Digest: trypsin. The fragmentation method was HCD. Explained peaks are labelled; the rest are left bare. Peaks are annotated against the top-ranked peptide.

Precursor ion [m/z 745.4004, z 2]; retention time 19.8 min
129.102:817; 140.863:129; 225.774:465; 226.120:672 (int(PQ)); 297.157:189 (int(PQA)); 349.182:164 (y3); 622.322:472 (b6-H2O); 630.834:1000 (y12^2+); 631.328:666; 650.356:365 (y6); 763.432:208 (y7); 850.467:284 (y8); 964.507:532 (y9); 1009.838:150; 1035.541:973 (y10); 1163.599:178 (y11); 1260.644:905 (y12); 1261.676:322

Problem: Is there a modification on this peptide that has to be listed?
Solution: None to report.

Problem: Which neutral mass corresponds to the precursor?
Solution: 1488.786 Da, which is the difference m/z − 1.00728 multiplied by 2.

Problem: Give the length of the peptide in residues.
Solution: 14 residues in total.

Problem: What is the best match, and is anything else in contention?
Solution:
1) KTPQANSITTVSSR [high]

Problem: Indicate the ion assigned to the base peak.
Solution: mz=630.834; ion=y12^2+; description=the last 12 residues (PQANSITTVSSR), charge 2+

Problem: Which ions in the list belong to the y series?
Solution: y3, y6, y7, y8, y9, y10, y11 and y12.